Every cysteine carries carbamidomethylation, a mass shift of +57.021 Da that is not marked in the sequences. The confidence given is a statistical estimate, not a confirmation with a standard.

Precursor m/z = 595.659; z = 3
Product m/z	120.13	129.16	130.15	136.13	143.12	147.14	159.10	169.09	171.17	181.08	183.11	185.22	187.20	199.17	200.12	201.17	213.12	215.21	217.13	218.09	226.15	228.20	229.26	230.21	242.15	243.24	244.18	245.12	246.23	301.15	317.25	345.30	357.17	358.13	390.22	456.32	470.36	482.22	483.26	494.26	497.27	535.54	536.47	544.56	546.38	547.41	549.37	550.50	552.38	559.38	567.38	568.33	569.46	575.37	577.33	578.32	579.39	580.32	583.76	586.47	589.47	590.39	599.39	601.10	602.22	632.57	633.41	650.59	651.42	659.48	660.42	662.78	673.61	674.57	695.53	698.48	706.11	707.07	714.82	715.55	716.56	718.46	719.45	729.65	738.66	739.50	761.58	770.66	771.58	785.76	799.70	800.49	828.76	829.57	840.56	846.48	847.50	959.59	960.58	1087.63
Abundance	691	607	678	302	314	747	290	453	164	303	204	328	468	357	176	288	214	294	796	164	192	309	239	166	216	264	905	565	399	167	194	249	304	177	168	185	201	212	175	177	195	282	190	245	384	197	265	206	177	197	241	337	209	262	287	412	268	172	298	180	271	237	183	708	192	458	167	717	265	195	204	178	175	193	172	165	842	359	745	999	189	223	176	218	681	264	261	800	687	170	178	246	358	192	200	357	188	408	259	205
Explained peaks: 147.14: y1 +K, 246.23: y2 +V, 345.30: y3 +V, 589.47: y5 +ED, 718.46: y6 +E, 846.48: y7 +K, 959.59: y8 +L, 1087.63: y9 +Q, 544.56: y9++, 601.10: y10++ +L, 650.59: y11++ +V, 714.82: y12++ +E, 828.76: y15++ +GGL, 130.15: b1 +[Acetyl]-S, 187.20: b2 +G, 244.18: b3 +G, 357.17: b4 +L, 698.48: b7 +EVL, 470.36: b9++ +QL, 770.66: b14++, 129.16: y1-H2O, 228.20: y2-H2O, 169.09: b2-H2O, 226.15: b3-H2O, 567.38: b6-H2O, 761.58: b14-H2O++, 159.10: a2, 847.50: y7 isotope, 960.58: y8 isotope
Shortlist: {"[Acetyl]-SGGLEVLQLKEEDVVK": "99%"}
Modifications: acetylation on the N-terminus | Molecular formula: C78H133N19O28 | Monoisotopic mass: 1783.9567 Da | Intensity explained: 37% | Precursor neutral mass: 1783.955 Da | Residues the ladder does not order: E12-D13

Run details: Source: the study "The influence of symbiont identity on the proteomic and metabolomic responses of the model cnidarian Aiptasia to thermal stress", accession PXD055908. The analysed material came from Exaiptasia diaphana. Sample conditions: material: host tissue fraction (symbionts removed). Proteins were cut into peptides with trypsin. Peptides were fragmented with HCD and the spectra were recorded on Orbitrap Fusion Lumos. Fragments were measured at unit resolution, so match them within 0.5 m/z.